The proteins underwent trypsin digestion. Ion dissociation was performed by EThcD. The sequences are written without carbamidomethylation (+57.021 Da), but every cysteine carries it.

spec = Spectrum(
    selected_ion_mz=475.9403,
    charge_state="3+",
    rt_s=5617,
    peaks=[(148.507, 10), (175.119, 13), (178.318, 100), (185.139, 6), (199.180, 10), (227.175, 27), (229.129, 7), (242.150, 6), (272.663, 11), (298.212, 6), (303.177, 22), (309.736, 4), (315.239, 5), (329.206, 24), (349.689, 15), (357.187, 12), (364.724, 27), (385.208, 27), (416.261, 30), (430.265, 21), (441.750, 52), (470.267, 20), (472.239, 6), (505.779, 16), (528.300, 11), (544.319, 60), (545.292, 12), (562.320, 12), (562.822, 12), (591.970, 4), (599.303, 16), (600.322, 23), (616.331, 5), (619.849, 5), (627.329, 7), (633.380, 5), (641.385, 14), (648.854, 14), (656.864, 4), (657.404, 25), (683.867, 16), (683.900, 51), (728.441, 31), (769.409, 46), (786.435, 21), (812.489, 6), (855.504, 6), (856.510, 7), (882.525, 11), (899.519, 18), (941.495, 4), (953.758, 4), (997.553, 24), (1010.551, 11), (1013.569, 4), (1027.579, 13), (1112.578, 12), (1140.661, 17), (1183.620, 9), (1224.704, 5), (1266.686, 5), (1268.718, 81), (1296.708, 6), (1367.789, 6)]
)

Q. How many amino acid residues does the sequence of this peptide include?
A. Peptide length = 13 residues.

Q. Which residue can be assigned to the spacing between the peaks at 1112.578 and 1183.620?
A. The spacing comes out at 71.042. That corresponds to alanine (A), residue mass 71.037.

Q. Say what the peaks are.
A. 175.12 is y1, 199.18 is a2, 227.18 is b2, 242.15 is internal-LQ, 272.66 is y4²⁺, 298.21 is b3, 303.18 is y2, 315.24 is c3, 329.21 is y5²⁺, 364.72 is y6²⁺, 416.26 is y3, 430.27 is c4, 470.27 is prec-NH3³⁺, 528.30 is z4, 544.32 is y4, 545.29 is c5, 599.30 is b6, 600.32 is y11²⁺, 616.33 is c6, 641.39 is z5, 648.85 is z12²⁺, 656.86 is y12²⁺, 657.40 is y5, 728.44 is y6, 769.41 is b8, 786.44 is c8, 882.53 is z8, 899.52 is c9, 997.55 is z9, 1010.55 is b10, 1013.57 is y9, 1027.58 is c10, 1112.58 is z10, 1140.66 is c11, 1183.62 is z11, 1268.72 is c12, 1296.71 is z12

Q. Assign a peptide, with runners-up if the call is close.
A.
  LLADDAVALQLQR (near certain)